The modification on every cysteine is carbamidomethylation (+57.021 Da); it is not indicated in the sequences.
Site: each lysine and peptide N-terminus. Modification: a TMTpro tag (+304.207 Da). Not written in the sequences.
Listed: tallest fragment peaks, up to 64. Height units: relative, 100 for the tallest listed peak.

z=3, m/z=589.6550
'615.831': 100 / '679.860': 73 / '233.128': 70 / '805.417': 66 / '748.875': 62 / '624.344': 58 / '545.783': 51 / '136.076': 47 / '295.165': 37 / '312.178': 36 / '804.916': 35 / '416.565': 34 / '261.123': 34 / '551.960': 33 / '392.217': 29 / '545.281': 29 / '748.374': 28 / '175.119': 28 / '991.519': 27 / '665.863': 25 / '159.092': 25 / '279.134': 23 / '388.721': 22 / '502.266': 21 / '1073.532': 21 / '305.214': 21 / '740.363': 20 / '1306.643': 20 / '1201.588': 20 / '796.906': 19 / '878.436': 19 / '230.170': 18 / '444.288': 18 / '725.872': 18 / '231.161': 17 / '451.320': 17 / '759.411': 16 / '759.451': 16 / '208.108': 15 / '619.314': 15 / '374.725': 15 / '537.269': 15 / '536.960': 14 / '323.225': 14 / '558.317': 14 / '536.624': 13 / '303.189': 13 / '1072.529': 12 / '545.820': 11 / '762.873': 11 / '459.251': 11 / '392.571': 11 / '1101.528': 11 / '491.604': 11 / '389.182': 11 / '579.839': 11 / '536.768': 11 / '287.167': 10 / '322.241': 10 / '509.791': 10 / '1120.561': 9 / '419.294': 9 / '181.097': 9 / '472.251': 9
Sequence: RWELSRDQPYL
Confidence: 0.99
Other contenders: none
Chemical formula: C74[13C]7H124N20[15N]2O22
Monoisotopic mass: 1765.9436 Da
Mass error: -0.2 ppm
Matched intensity: 37%
Cleavages seen: 7 of 10
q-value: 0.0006
Order not fixed by the main ion series: S5-D7, Y10-L11
Peak annotations:
m/z 136.076: immonium Y
m/z 159.092: immonium W
m/z 231.161: b1^2
m/z 295.165: y2
m/z 305.214: intact tag
m/z 388.721: b3^2
m/z 389.182: QPY internal
m/z 392.217: y3
m/z 472.251: LSRD internal
m/z 502.266: y4-H2O
m/z 558.317: b6-NH3^2
m/z 615.831: b7-NH3^2
m/z 624.344: b7^2
m/z 679.860: b8-NH3^2
m/z 759.411: b3-NH3
m/z 878.436: y7
m/z 991.519: y8
m/z 1120.561: y9
m/z 1306.643: y10

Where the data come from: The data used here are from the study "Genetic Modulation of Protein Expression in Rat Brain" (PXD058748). Sample species: Rattus norvegicus. Conditions of this sample: material: whole brain. Cleavage enzyme: trypsin. Fragmentation by HCD; spectra measured on Orbitrap Fusion.